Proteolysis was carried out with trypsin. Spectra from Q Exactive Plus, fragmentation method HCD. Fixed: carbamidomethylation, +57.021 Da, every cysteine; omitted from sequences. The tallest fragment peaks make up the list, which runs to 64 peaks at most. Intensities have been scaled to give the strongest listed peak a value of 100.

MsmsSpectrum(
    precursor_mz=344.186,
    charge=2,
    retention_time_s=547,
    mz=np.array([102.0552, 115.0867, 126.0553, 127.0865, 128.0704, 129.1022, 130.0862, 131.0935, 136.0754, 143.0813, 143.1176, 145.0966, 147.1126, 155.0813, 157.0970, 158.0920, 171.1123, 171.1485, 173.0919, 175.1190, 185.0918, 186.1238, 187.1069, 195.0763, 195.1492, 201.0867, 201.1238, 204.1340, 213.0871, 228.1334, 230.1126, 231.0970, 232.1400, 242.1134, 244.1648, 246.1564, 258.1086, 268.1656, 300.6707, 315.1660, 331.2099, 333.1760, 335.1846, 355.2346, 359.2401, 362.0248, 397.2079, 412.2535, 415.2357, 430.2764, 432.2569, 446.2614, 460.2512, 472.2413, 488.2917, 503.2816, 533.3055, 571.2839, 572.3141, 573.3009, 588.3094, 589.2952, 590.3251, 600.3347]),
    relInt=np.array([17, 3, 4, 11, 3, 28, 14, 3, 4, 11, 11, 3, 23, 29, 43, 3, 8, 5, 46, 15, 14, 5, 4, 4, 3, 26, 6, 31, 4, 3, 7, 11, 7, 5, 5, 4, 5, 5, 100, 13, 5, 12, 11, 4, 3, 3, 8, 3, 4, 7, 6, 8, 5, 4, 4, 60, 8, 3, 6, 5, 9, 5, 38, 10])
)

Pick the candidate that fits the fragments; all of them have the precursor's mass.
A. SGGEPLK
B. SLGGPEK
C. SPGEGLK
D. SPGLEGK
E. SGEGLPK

D, which is SPGLEGK.

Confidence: firm, 99%
Peaks accounted for: 102.0552 immonium E, 127.0865 int. PG-CO, 129.1022 y1-H2O, 130.0862 y1-NH3, 143.1176 int. GL-CO, 147.1126 y1, 155.0813 int. PG, 157.0970 a2, 171.1123 int. GL, 185.0918 b2, 186.1238 y2-H2O, 187.1069 y2-NH3, 204.1340 y2, 242.1134 b3, 268.1656 int. PGL, 300.6707 y6²⁺, 315.1660 y3-H2O, 333.1760 y3, 335.1846 p-H2O²⁺, 397.2079 int. PGLE, 446.2614 y4, 503.2816 y5, 600.3347 y6